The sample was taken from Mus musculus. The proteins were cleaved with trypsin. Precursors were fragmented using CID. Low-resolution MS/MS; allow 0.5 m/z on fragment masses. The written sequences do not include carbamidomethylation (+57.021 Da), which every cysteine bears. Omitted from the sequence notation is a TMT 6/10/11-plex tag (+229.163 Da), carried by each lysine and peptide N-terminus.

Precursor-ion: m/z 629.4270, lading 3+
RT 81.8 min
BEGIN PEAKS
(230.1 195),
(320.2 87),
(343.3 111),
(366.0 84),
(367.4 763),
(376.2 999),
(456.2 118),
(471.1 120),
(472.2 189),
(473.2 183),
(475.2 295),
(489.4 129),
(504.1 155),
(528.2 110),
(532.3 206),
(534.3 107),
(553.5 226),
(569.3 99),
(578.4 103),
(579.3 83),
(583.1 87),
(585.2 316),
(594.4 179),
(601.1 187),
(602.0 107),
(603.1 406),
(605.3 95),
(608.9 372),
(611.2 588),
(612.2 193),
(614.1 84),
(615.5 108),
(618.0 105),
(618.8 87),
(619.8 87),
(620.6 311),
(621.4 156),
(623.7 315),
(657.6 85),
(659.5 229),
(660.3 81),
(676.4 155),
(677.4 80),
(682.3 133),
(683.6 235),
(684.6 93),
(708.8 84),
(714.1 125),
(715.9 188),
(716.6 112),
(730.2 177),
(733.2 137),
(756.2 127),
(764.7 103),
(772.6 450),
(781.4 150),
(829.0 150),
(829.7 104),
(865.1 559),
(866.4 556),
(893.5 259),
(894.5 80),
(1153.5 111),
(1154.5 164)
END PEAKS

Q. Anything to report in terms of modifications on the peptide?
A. No, nothing to report.

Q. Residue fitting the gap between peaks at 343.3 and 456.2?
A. A difference of 112.9 is observed; it matches leucine or isoleucine (L/I), residue mass 113.1.

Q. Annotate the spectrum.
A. 376.2 = y1+; 367.4 = y2++; 772.6 = y10++; 603.1 = y7++; 623.7 = prec-H2O+++; 659.5 = y8++; 553.5 = y6++; 715.9 = y9++; 504.1 = y5++; 781.4 = b5+; 756.2 = b10++; 456.2 = b2+; 343.3 = b1+; 569.3 = b3+

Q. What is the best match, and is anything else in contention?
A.
1. ILILVVSADKK	very high

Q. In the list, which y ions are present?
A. y1, y2, y5, y6, y7, y8, y9 and y10.

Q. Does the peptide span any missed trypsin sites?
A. 1 found, after K10.

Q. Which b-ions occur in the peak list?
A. b1, b2, b3, b5 and b10.

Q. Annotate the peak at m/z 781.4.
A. Identity of m/z 781.4: b5+ - the first 5 residues (ILILV), charge 1+.